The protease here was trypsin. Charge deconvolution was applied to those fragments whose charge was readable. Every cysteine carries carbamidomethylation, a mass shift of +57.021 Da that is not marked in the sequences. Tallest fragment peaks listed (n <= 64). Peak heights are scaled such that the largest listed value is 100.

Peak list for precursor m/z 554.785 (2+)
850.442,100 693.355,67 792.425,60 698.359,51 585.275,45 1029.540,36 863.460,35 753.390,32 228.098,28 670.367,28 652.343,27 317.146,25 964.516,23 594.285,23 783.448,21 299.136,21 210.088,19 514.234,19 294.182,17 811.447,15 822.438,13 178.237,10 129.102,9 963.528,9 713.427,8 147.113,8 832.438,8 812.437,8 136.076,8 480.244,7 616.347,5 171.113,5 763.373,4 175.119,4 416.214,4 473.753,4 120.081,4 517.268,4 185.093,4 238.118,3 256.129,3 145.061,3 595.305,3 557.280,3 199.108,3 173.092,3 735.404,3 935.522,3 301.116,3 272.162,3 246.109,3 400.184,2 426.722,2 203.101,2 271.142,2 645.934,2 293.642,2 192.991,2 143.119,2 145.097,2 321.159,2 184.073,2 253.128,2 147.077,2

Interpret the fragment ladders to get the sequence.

Charge 2+ and m/z 554.785 put the neutral mass of the precursor at 1107.555 Da.

y ladder, starting at 19.018 for water plus a proton, read from the C-terminus:
y1 147.113: +128.095 = K
y2 294.182: +147.069 = F
y? 480.244: +186.062 = tentatively W, or A + D, or E + G, order unknown
y? 594.285: +114.041 = N
y? 693.355: +99.070 = V
y? 792.425: +99.070 = V
y? 863.460: +71.035 = A
y? 964.516: +101.056 = T
MH+ - last y ion: 144.05 = tentatively G + S, order unknown

Reading the b ions from the N-terminus, with a proton (1.007) as the start:
b? 145.061: +144.054 = tentatively G + S, order unknown
b? 246.109: +101.048 = T
b? 317.146: +71.037 = A
b? 416.214: +99.068 = V

The steps fix [144.054 Da]TAVVN[186.062 Da]FK, where a mass stands for residues that they leave open.

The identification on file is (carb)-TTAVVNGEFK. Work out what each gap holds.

- (carb)-T: calculated 144.053, observed 144.054
- GE: calculated 186.064, observed 186.062
Total: 1107.556 Da calculated, 1107.555 Da from the precursor.

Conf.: good, 85%
Fragment assignments:
m/z 120.081: Imm-F
m/z 129.102: y1-H2O
m/z 145.061: b1
m/z 147.113: y1
m/z 228.098: b2-H2O
m/z 246.109: b2
m/z 271.142: int. VNG
m/z 272.162: int. TAV
m/z 294.182: y2
m/z 299.136: b3-H2O
m/z 301.116: int. NGE
m/z 317.146: b3
m/z 400.184: int. VNGE
m/z 416.214: b4
m/z 473.753: y9-H2O(2+)
m/z 480.244: y4
m/z 594.285: y5
m/z 693.355: y6
m/z 792.425: y7
m/z 863.460: y8
m/z 964.516: y9